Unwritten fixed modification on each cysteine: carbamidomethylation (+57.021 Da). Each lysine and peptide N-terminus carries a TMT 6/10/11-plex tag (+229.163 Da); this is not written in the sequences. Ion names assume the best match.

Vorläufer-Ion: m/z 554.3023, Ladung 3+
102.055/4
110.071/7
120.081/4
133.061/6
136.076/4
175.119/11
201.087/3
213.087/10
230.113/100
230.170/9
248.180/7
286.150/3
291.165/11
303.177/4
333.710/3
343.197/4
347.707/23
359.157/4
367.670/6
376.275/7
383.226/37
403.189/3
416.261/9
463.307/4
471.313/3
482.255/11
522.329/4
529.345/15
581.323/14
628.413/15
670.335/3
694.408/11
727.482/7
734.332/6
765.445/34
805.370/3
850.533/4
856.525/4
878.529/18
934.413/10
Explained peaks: 628.413 y5+, 529.345 y4+, 175.119 y1+, 934.413 b6+, 416.261 y3+, 230.170 cleaved tag, 727.482 y6+, 734.332 b4+, 856.525 y7+, 303.177 y2+, 102.055 Imm-E, 805.370 b5+, 670.335 b4-CH4SO+, 286.150 y2-NH3+
Best hit: M(+15.99)NQDAEVVLIQR (prob. 0.99)
Mods: oxidation on M1
Molecular formula: C67[13C]4H122N19[15N]O23S
Monoisotopic mass: 1659.8817 Da
Intensity explained: 23%
Cleavages seen: 8 of 11
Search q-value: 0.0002
Stretches of unproven order: M1-D4

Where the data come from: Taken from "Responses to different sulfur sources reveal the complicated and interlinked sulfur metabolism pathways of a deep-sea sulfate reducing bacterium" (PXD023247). Taxon: Oceanidesulfovibrio marinus. Digest: trypsin. Instrument: Q Exactive Plus, HCD.